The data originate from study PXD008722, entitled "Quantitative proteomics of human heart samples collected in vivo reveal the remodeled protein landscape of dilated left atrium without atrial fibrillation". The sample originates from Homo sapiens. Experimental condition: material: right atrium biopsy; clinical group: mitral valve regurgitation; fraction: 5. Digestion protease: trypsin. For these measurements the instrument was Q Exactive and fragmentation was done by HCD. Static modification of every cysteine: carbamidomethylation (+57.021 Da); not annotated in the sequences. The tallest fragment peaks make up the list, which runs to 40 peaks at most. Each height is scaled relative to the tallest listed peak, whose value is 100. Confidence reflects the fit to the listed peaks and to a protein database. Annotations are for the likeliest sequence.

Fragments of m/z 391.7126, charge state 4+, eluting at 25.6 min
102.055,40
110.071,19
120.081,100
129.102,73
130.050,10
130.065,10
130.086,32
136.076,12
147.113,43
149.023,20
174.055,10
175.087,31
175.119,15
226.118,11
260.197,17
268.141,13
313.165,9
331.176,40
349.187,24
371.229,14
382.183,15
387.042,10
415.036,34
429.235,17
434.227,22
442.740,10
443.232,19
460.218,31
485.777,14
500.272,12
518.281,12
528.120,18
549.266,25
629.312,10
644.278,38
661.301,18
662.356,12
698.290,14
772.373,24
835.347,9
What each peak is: imm E = 102.055, imm F = 120.081, y(1)-H2O = 129.102, y(1)-NH3 = 130.086, y(1) = 147.113, b(2)-NH3 = 268.141, y(2)-H2O = 331.176, y(2) = 349.187, b(3)-NH3 = 382.183, b(7)-H2O(2+) = 442.740, b(7)-NH3(2+) = 443.232, y(3)-H2O = 460.218, y(4) = 549.266, b(5)-NH3 = 644.278, b(5) = 661.301, y(5) = 662.356, b(6)-NH3 = 772.373
Ranking: {"QRNFDKILAEW[Oxidation]K": "40%"}
Neutral mass: 1562.821 Da